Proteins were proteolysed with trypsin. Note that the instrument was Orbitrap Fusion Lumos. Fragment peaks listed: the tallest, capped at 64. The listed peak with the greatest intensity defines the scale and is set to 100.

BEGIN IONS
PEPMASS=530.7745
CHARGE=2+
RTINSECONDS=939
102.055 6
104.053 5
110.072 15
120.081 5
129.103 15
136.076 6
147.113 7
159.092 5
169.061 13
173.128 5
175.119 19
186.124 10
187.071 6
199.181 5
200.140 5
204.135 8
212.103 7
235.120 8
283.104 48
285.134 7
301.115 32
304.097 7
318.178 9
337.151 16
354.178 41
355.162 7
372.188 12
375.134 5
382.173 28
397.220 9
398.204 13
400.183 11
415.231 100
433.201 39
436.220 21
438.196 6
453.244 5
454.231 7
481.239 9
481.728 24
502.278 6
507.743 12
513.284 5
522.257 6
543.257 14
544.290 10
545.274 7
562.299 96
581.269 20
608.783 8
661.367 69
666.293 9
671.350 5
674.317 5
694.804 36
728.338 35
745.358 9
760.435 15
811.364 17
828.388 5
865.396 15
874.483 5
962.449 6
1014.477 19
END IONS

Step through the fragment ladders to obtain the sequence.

Precursor neutral mass is 1059.534 Da (m/z 530.7745, charge state 2+).

Stepping through the y ions from the C-terminus, beginning from water plus a proton (19.018):
y1 147.113: +128.095 = K
y2 204.135: +57.022 = G
y3 318.178: +114.043 = N
y4 415.231: +97.053 = P
y5 562.299: +147.068 = F
y6 661.367: +99.068 = V
y7 760.435: +99.068 = V
y8 874.483: +114.048 = N
The whole peptide (MH+) lies 186.06 above the last y ion, matching a gap consistent with A + D, or E + G

In the b series, reading runs from the N-terminus and begins at a proton (1.007):
b(n) 187.071: +186.064 = a gap consistent with W, or A + D, or E + G
b(n) 301.115: +114.044 = N
b(n) 400.183: +99.068 = V

These steps get as far as [gap 186.064]NVVFPNGK, leaving the gaps open.

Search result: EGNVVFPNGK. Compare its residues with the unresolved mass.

EG accounts for the 186.064 gap (calc. 186.064).
Calculated mass 1059.535 Da; observed 1059.534 Da.

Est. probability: 0.99
Peak annotations:
- 102.055: a1
- 120.081: imm F
- 129.103: y1-H2O
- 147.113: y1
- 169.061: b2-H2O
- 186.124: y2-H2O
- 187.071: b2
- 204.135: y2
- 212.103: int PN
- 283.104: b3-H2O
- 301.115: b3
- 318.178: y3
- 372.188: a4
- 382.173: b4-H2O
- 397.220: y4-H2O
- 398.204: y4-NH3
- 400.183: b4
- 415.231: y4
- 481.239: b5-H2O
- 522.257: precursor-NH3 2+
- 545.274: y5-NH3
- 562.299: y5
- 661.367: y6
- 760.435: y7
- 874.483: y8